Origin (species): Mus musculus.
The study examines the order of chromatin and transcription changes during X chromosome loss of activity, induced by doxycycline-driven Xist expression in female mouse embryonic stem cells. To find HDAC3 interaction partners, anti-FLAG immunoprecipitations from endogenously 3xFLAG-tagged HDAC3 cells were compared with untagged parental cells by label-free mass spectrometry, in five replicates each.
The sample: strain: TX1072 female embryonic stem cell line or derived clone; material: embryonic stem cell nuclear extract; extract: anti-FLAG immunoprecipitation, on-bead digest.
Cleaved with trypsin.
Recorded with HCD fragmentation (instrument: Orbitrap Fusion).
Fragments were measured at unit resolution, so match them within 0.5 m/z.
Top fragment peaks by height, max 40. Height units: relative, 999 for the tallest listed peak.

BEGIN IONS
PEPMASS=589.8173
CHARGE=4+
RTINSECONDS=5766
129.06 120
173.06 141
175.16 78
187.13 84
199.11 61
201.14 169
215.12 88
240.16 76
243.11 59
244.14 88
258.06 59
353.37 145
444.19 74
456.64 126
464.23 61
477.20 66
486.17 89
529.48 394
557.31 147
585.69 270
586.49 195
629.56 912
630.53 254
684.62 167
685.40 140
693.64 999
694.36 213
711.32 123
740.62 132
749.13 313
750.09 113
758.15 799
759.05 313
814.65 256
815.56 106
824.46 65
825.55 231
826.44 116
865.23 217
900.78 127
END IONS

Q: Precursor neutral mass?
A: 2355.240 Da, from (m/z − 1.00728) × 4.

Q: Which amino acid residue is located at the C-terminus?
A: The residue is arginine (R).

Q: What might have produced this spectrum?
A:
- AEQDIATLEQSISRLEGQVLR	99%

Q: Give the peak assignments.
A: 173.06 [a2], 175.16 [y1], 201.14 [b2], 258.06 [y4++], 444.19 [b4], 486.17 [y8++ or b9++], 529.48 [y9++], 557.31 [b5], 629.56 [y11++], 693.64 [y12++], 711.32 [b7-H2O], 749.13 [y13-H2O++], 758.15 [y13++], 814.65 [y7 or y14++], 824.46 [b8-H2O], 825.55 [b8-NH3], 826.44 [b8-NH3 isotope], 865.23 [y15++], 900.78 [y16++]

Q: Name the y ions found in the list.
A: y1, y4, y9, y11, y12, y13, y15 and y16.